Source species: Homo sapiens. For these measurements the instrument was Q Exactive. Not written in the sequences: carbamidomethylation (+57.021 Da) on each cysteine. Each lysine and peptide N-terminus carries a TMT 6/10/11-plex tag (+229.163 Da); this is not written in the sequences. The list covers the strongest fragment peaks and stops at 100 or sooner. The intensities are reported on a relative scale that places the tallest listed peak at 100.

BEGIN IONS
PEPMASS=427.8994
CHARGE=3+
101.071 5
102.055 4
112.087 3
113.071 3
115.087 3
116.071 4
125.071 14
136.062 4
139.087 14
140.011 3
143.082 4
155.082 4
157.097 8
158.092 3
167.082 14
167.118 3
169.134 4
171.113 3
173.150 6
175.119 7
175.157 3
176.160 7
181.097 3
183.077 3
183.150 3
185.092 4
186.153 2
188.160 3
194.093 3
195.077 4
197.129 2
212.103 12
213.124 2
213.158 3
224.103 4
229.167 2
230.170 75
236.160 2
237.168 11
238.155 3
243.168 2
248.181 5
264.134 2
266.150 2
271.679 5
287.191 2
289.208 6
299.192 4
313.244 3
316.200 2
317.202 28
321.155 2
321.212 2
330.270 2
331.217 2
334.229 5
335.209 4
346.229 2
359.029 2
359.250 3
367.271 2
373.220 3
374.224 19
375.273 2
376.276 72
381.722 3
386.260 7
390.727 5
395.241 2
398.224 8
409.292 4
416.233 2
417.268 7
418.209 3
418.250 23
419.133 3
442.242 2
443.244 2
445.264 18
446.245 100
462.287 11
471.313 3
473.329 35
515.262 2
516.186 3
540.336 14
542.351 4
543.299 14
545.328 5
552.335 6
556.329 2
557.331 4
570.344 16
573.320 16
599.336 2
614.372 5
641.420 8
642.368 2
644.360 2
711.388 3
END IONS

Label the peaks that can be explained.
y1 +K at 376.276, y2 +P at 473.329, y2^2+ at 237.168, b1 +S at 317.202, b2 +E at 446.245, b3 +P at 543.299, b4 +V at 642.368, y1-NH3 at 359.250, y3-H3PO4 at 542.351, y3-H3PO4^2+ at 271.679, y4-H3PO4 at 641.420, y4-H3PO4^2+ at 321.212, b5-H3PO4 at 711.388, a1 at 289.208, a2 at 418.250, a4 at 614.372, precursor-H3PO4^3+ at 395.241, PV-CO internal at 169.134, PV internal at 197.129, imm(E) at 102.055, intact tag at 230.170

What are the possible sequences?
SEPVS[+79.9663]PK (prob. 0.99)

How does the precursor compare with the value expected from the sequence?
The error is -1.5 ppm relative to the theoretical m/z of 427.9000.

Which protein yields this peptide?
Chromodomain-helicase-DNA-binding protein 9 (CHD9, Q3L8U1), residues 2075 to 2081.